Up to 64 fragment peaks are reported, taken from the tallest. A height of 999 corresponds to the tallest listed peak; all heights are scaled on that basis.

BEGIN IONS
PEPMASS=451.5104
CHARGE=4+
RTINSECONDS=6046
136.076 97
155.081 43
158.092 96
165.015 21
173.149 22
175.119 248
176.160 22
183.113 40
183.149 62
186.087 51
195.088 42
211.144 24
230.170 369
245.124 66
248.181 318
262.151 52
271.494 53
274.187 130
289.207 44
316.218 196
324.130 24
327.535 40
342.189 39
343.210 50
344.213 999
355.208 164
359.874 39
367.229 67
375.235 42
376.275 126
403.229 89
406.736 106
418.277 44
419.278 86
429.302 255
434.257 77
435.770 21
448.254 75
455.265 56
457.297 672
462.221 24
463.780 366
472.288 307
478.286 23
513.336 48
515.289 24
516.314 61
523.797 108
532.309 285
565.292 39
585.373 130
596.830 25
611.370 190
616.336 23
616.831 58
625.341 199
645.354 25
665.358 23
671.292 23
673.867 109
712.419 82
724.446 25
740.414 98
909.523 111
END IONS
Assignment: [+229.1629]-NLPGEHGQRLPISR, 99%
Modified residues: a TMT 6/10/11-plex tag on the N-terminus
Formula: C75[13C]4H132N25[15N]O22
Calculated monoisotopic mass: 1802.0114 Da
Cleavages seen: 11 of 13
Source protein: Fibronectin (FN1, P02751)
Location: 945-958
Precursor neutral mass: 1802.012 Da
Residues the ladder does not order: G7-R9
Labelled peaks:
  155.081 int PG
  158.092 y1-NH3
  175.119 y1
  183.149 int LP-CO
  186.087 int GQ
  195.088 int HG
  211.144 int LP
  230.170 intact tag
  245.124 y2-NH3
  262.151 y2
  316.218 a1
  324.130 int GEH
  342.189 int GQR
  344.213 b1
  355.208 y9+++
  375.235 y3
  429.302 a2
  455.265 y4-NH3
  457.297 b2
  463.780 y8++
  472.288 y4
  523.797 y9-NH3++
  532.309 y9++
  585.373 y5
  596.830 y10++
  611.370 b4
  616.336 y11-H2O++
  616.831 y11-NH3++
  625.341 y11++
  665.358 y12-NH3++
  673.867 y12++
  712.419 a5
  724.446 y6-NH3
  740.414 b5
  909.523 y8-NH3

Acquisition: The biological material was derived from Homo sapiens. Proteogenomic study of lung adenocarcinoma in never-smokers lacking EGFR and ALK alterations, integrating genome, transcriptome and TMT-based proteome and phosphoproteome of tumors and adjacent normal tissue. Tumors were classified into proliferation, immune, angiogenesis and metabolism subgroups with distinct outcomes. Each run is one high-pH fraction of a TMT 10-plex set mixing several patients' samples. The sample: material: lung tissue; clinical group: never-smoker lung adenocarcinoma without EGFR or ALK alteration; extract: tryptic peptides, high-pH reversed-phase fraction, global proteome; fraction: 17. The protease here was trypsin. Peptides were fragmented with HCD and the spectra were recorded on Q Exactive.